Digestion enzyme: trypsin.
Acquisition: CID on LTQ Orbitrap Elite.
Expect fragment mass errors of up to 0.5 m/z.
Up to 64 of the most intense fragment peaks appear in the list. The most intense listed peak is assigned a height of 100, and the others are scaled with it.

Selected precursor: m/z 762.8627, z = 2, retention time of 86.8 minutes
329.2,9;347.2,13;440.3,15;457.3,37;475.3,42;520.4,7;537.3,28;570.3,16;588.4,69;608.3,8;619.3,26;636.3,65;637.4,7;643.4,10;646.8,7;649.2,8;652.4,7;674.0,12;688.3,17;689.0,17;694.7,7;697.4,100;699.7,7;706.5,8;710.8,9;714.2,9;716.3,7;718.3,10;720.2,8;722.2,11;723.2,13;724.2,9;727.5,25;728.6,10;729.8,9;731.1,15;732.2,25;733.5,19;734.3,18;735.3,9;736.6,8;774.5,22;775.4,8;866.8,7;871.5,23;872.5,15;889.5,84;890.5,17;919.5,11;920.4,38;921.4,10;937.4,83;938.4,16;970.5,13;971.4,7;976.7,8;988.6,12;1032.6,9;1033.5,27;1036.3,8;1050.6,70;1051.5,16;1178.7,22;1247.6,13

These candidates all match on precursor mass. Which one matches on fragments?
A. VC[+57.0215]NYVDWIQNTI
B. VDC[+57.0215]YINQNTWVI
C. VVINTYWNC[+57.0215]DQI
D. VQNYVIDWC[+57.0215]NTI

VC[+57.0215]NYVDWIQNTI, candidate A. Matches among the b and y ions: 11 for A, 0 for B, 1 for C and 3 for D.

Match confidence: near certain
Assignments:
- y3, 347.2
- y4, 475.3
- y5, 588.4
- y6, 774.5
- y7, 889.5
- y8, 988.6
- b4, 537.3
- b5, 636.3
- b7, 937.4
- b8, 1050.6
- b9, 1178.7
- y3-H2O, 329.2
- y4-H2O, 457.3
- y7-H2O, 871.5
- y10-H2O, 1247.6
- b4-NH3, 520.4
- b5-NH3, 619.3
- b7-H2O, 919.5
- b7-NH3, 920.4
- b8-NH3, 1033.5
- a5, 608.3
- b5 13C, 637.4
- y6 13C, 775.4
- y7-H2O 13C, 872.5
- y7 13C, 890.5
- b7-NH3 13C, 921.4
- b7 13C, 938.4
- b8 13C, 1051.5